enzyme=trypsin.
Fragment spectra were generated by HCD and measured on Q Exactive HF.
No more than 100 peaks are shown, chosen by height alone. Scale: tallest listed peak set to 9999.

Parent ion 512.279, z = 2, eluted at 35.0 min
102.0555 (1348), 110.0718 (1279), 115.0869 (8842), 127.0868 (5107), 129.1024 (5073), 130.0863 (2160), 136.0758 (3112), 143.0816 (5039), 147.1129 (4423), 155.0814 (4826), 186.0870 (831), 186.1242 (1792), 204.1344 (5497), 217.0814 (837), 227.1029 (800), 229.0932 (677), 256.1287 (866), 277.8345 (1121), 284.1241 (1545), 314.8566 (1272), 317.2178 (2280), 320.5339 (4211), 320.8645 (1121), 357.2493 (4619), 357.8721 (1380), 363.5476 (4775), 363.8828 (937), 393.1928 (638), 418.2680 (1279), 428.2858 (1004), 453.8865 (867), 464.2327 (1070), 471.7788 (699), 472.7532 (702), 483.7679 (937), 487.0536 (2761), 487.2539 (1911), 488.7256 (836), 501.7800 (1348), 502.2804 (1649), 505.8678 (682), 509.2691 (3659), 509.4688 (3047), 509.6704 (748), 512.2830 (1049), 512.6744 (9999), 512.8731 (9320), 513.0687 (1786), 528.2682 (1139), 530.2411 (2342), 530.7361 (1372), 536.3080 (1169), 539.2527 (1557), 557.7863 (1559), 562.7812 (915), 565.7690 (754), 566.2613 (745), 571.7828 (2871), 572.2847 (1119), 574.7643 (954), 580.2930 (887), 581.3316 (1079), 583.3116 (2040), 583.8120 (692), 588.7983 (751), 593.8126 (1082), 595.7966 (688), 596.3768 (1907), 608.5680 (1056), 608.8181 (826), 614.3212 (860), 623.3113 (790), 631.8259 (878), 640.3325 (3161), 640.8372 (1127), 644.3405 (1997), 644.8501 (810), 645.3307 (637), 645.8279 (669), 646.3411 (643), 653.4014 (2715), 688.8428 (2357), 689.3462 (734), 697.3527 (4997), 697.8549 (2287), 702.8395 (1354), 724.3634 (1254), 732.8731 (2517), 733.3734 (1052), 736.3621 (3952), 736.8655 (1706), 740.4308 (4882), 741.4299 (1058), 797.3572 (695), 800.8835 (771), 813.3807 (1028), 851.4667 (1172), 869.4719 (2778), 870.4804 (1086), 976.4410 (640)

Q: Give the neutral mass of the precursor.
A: The value is 1022.543 Da, the product of (m/z − 1.00728) and 2.

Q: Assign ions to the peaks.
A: 102.0555 is imm. E; 127.0868 is a2; 129.1024 is y1-18; 130.0863 is y1-17; 147.1129 is y1; 155.0814 is b2; 256.1287 is a3; 284.1241 is b3; 357.2493 is y3; 428.2858 is y4; 483.7679 is y10^2; 596.3768 is y6; 653.4014 is y7; 740.4308 is y8; 741.4299 is y8+i; 851.4667 is y9-18; 869.4719 is y9; 870.4804 is y9+i

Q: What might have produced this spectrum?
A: GPESGPAAPLK - very strong, 99%

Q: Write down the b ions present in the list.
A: b2 and b3.

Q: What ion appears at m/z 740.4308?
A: The signal at m/z 740.4308 is annotated y8: the last 8 residues (SGPAAPLK), charge 1+.

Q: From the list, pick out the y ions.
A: y1, y3, y4, y6, y7, y8, y9 and y10.

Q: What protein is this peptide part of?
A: SH3 and multiple ankyrin repeat domains protein 2 (Shank2, Q80Z38), residues 806 to 816.